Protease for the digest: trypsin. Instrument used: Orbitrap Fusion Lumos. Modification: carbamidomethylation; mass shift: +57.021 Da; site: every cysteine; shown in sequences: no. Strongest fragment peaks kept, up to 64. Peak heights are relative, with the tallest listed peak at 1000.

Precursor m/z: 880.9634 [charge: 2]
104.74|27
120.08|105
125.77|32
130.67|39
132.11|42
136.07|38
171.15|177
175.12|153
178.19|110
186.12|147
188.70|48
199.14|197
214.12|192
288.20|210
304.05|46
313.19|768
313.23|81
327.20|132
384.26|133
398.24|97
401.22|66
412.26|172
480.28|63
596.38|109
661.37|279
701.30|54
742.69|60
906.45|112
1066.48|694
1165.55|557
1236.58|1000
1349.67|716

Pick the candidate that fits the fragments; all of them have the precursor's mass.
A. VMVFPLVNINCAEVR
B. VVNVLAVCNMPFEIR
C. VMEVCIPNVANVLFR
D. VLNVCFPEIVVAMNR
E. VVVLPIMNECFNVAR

Option: B; peptide: VVNVLAVCNMPFEIR.

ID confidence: 99%
Ion assignments: 120.08 [imm(F)]; 171.15 [a(2)]; 175.12 [y(1)]; 186.12 [internal-VN-CO]; 199.14 [b(2)]; 214.12 [internal-VN]; 288.20 [y(2)]; 313.19 [b(3)]; 327.20 [internal-NVL]; 384.26 [a(4)]; 398.24 [internal-NVLA]; 412.26 [b(4)]; 596.38 [b(6)]; 661.37 [y(5)]; 906.45 [y(7)]; 1066.48 [y(8)]; 1165.55 [y(9)]; 1236.58 [y(10)]; 1349.67 [y(11)]